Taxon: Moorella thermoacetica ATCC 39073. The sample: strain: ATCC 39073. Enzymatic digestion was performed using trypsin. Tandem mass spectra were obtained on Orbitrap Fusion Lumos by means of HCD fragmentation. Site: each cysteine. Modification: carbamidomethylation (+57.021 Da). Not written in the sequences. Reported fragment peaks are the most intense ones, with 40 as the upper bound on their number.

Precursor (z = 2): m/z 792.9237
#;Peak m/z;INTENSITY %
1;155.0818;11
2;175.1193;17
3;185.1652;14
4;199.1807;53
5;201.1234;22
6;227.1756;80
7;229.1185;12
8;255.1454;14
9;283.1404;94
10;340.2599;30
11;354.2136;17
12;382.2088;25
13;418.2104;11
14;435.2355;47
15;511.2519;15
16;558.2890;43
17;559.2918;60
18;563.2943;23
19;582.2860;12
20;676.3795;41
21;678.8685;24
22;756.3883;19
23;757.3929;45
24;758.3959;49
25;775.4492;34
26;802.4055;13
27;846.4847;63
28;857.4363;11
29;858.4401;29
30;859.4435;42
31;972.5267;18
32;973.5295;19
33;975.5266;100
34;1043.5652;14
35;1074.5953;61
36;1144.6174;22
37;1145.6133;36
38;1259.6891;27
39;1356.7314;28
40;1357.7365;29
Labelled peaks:
m/z 175.1193: y1
m/z 201.1234: a2
m/z 229.1185: b2
m/z 283.1404: internal-PGQ
m/z 382.2088: internal-PGQV
m/z 418.2104: y3-NH3
m/z 435.2355: y3
m/z 511.2519: b5
m/z 563.2943: y4
m/z 582.2860: internal-PGQVEA
m/z 676.3795: y5
m/z 678.8685: y12++
m/z 775.4492: y6
m/z 846.4847: y7
m/z 975.5266: y8
m/z 1074.5953: y9
m/z 1356.7314: y12
m/z 1357.7365: y12 M+1
First choice: VEPGQVEAVLQPYR [0.99]
Modifications: none
Precursor mass error: +1.3 ppm
Share of listed intensity explained: 50%
Backbone bonds with an ion: 9 of 13
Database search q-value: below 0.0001
Neutral mass: 1583.833 Da
Order not fixed by the main ion series: V1-E2, P3-Q5, P12-Y13